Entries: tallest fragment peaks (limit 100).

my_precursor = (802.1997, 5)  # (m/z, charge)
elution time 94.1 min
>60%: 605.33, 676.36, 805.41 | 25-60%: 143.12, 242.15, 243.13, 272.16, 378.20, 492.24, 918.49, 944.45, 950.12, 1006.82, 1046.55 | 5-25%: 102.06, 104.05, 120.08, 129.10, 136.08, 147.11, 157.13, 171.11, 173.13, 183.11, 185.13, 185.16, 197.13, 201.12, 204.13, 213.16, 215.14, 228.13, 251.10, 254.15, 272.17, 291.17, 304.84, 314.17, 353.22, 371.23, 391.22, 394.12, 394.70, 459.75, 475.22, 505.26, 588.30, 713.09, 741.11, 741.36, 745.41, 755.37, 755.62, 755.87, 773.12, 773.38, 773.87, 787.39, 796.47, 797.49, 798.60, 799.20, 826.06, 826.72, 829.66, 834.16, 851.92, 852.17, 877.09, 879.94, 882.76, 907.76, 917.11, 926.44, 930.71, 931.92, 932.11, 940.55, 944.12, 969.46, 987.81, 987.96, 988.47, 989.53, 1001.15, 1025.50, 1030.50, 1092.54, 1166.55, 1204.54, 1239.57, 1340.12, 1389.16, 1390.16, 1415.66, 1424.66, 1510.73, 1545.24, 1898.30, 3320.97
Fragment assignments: 147.11 y1 | 204.13 y2 | 291.17 y3 | 378.20 y4 | 492.24 y5 | 605.33 y6 | 676.36 y7 | 805.41 y8 | 918.49 y9 | 459.75 y9 2+ | 989.53 y10 | 1046.55 y11 | 1510.73 y29 2+ | 171.11 b2 | 272.16 b3 | 371.23 b4 | 882.76 b24 3+ | 1389.16 b25 2+ | 926.44 b25 3+ | 1424.66 b26 2+ | 950.12 b26 3+ | 987.81 b27 3+ | 1006.82 b28 3+ | 1545.24 b29 2+ | 1030.50 b29 3+ | 129.10 y1-H2O | 475.22 y5-NH3 | 588.30 y6-NH3 | 787.39 y8-H2O | 254.15 b3-H2O | 353.22 b4-H2O | 1415.66 b26-H2O 2+ | 143.12 a2 | 798.60 precursor-H2O 5+ | 157.13 int(AL-CO) | 173.13 int(TV-CO) | 183.11 int(TV-H2O) | 185.13 int(AL) | 197.13 int(LT-H2O) | 201.12 int(TV) | 215.14 int(LT) | 228.13 int(NL) | 242.15 int(LQ) | 243.13 int(LE) | 314.17 int(ALE) | 102.06 imm(E) | 104.05 imm(M) | 120.08 imm(F)
Likeliest peptide: GLTVM(ox)ENLLQGHPDIQAVFAHNDEMALGALEAINSSGK
How sure: medium, 70%
Other contenders: GLTVMENLLQGHPDIQAVFAHNDEM(ox)ALGALEAINSSGK - very low, 15%
The fragments leave the site open.
From protein: Ribose import binding protein RbsB (rbsB, P36949)
Protein positions: 204-241
Organism: Bacillus subtilis
Measured neutral mass: 4005.962 Da

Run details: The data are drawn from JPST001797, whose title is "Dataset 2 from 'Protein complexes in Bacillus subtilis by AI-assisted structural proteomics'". The sample was sourced from Bacillus subtilis subsp. subtilis str. 168. Experimental condition: strain: 168; material: cell debris (insoluble fraction); treatment: in-cell crosslinking with DSSO; fraction: SCX 5. For digestion, trypsin was used. Mass spectrometer used: Q Exactive HF.